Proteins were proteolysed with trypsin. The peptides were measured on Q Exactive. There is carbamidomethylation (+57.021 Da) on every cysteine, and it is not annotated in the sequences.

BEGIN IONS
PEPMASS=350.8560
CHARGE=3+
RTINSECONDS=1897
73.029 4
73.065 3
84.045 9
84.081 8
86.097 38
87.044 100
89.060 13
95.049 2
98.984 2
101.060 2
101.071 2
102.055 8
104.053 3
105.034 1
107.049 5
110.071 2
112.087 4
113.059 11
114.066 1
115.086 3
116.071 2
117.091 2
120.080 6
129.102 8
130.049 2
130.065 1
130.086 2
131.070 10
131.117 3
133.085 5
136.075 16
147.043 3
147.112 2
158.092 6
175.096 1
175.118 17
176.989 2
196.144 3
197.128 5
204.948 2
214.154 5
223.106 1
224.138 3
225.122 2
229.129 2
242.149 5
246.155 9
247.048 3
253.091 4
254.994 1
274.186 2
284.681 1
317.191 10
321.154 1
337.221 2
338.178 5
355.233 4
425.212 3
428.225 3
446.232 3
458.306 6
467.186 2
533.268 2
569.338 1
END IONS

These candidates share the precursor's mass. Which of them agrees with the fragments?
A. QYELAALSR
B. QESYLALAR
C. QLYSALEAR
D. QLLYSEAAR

The answer is D. Matched b and y ion counts: 1 for A, 2 for B, 3 for C and 7 for D.

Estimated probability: 99%
Fragment annotation: 175.118 (y1), 246.155 (y2), 317.191 (y3), 446.232 (y4), 533.268 (y5), 242.149 (b2), 355.233 (b3), 158.092 (y1-NH3), 229.129 (y2-NH3), 428.225 (y4-H2O), 224.138 (b2-H2O), 225.122 (b2-NH3), 337.221 (b3-H2O), 101.071 (a1), 214.154 (a2), 84.045 (imm. E-H2O), 86.097 (imm. L/I), 102.055 (imm. E), 112.087 (imm. R-NH3), 136.075 (imm. Y)